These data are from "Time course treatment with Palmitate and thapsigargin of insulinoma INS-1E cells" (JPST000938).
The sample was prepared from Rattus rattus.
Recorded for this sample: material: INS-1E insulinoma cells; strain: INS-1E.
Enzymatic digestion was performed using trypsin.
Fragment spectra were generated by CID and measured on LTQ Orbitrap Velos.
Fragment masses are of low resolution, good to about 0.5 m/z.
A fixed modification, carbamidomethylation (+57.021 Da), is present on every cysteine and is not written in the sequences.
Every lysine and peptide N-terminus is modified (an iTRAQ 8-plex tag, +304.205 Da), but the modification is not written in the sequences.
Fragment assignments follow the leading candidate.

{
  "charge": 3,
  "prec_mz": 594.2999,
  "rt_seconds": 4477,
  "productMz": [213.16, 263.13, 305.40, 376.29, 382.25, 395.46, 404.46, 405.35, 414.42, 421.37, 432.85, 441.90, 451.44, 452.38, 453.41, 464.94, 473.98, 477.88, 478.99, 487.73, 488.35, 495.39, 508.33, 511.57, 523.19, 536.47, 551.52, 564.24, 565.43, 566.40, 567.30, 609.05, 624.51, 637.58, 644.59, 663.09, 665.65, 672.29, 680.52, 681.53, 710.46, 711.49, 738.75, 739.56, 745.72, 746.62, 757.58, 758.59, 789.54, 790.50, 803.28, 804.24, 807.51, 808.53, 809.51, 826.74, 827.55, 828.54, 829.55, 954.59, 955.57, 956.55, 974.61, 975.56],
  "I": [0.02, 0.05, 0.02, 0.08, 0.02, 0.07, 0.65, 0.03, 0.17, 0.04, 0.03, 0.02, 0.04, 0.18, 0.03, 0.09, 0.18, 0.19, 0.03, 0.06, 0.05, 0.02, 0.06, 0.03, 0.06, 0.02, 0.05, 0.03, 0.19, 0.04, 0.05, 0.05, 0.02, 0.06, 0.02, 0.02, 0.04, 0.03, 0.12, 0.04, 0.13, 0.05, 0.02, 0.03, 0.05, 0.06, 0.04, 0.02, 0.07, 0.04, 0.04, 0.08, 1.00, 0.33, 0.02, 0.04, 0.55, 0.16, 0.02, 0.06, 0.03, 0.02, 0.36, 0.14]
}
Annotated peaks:
y7(2+) 404.46
b4(2+) 414.42
y3 421.37
b1 452.38
b1 isotope 453.41
y8(2+) 477.88
y4 508.33
b6(2+) 536.47
y9(2+) 551.52
b2 565.43
b2 isotope 566.40
y10(2+) 609.05
b3 680.52
b3 isotope 681.53
y6 710.46
y6 isotope 711.49
y7-18 789.54
y7 807.51
y7 isotope 808.53
b4 827.55
b4 isotope 828.54
y8 954.59
y8 isotope 955.57
b5 974.61
b5 isotope 975.56
Sequence: FIDM[Oxidation]FPDSSFVR
Assignment confidence: 99%
PTMs: oxidation on M4
Precursor mass error: -1.7 ppm
Matched intensity: 74%
Bonds covered: 8 of 11
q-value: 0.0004
From protein: ATP-dependent RNA helicase SUPV3L1, mitochondrial (Supv3l1, Q5EBA1)
Residues the ladder does not order: D7-S8, F10-R12